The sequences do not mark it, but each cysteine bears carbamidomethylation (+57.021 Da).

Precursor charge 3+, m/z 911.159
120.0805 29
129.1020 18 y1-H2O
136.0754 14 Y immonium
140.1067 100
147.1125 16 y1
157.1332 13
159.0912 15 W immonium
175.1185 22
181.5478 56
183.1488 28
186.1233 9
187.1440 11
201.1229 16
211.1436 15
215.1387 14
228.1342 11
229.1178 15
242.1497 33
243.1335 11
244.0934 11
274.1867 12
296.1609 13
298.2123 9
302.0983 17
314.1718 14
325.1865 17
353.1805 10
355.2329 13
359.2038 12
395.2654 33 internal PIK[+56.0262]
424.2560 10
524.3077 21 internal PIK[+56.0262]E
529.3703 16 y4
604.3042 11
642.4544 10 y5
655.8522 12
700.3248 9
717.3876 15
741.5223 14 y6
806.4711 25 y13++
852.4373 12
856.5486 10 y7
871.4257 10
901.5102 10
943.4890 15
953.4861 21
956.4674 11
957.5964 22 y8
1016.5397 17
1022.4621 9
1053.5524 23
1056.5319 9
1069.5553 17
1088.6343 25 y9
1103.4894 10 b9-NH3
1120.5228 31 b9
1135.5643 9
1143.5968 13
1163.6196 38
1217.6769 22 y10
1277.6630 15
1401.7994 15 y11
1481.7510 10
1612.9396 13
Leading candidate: LGYWNQQMVPIK[+56.0262]EMTDVLK[+56.0262]VVK (prob. 40%); else other (prob. 60%)
Measured neutral mass: 2730.455 Da

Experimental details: Species in the dataset: Escherichia coli and Homo sapiens. Sample conditions: strain: A549; material: cells; treatment: 4% formaldehyde fixation; dose: 1 mM labeling reagent; time: 30 min labeling; medium: Ham's F-12K with 10% FBS. Cleavage enzyme: trypsin. The spectra come from Orbitrap Eclipse, and fragmentation was by HCD.